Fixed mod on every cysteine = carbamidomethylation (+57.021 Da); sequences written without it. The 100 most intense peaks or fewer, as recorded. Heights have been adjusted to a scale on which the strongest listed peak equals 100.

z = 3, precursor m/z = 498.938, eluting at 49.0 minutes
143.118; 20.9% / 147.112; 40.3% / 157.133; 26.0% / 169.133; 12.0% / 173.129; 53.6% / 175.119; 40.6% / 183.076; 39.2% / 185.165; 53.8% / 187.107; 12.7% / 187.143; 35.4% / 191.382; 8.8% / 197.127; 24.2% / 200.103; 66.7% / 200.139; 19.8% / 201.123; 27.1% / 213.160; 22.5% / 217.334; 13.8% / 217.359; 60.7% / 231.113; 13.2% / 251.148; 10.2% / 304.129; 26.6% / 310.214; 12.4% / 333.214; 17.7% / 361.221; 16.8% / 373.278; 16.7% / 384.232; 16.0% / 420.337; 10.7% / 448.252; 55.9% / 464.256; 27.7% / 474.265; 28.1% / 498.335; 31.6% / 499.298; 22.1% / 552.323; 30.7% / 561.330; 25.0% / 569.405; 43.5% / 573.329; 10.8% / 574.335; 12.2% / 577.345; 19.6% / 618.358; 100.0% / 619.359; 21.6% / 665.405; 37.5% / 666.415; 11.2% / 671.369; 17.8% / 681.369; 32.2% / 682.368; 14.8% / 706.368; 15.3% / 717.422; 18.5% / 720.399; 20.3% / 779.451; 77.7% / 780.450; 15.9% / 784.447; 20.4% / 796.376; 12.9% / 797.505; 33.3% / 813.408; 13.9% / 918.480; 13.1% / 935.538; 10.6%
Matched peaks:
- y1, 147.112
- y3, 333.214
- y4, 464.256
- y5, 577.345
- y6, 706.368
- b2, 213.160
- b7, 918.480
- a2, 185.165
Proposed sequence: VLREYQELMSVK, probability 99%
Modifications: none
Calculated mass: 1493.7912 Da
Bond coverage: 6 of 11
Protein: KRT4 protein (KRT4, A4IFP2)
Measured neutral mass: 1493.792 Da
Order not fixed by the main ion series: V1-L2, R3-Q6, S10-V11

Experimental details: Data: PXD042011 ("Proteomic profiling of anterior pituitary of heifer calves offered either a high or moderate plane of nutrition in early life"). The sample comes from Bos taurus. The sample: material: anterior pituitary; time: 21 weeks of age. The peptides result from digestion with trypsin. Fragment spectra were generated by HCD and measured on Q Exactive HF.